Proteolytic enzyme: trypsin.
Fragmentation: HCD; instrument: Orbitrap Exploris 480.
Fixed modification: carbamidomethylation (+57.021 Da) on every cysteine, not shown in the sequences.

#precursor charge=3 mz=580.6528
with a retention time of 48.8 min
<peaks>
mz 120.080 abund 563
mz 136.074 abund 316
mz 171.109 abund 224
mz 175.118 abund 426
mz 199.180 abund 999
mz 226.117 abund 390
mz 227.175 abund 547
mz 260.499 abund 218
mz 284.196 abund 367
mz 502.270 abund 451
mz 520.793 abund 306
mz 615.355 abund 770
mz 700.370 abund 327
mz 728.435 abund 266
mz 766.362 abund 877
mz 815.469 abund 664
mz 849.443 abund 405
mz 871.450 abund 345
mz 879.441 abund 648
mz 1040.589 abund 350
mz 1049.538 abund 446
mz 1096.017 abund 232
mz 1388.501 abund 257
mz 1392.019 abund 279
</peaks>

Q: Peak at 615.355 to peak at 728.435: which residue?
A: Subtraction gives 113.080, which matches the residue mass of leucine or isoleucine (L/I) (113.084).

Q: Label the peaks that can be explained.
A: 175.118: y1, 502.270: y4, 615.355: y5, 728.435: y6, 815.469: y7, 1040.589: y9, 520.793: y9++, 227.175: b2, 700.370: b6, 199.180: a2, 226.117: internal PQ, 120.080: imm(F)

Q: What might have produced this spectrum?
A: ILDPFNPQSILAQQR
Assignment confidence: firm

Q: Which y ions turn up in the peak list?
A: y1, y4, y5, y6, y7 and y9.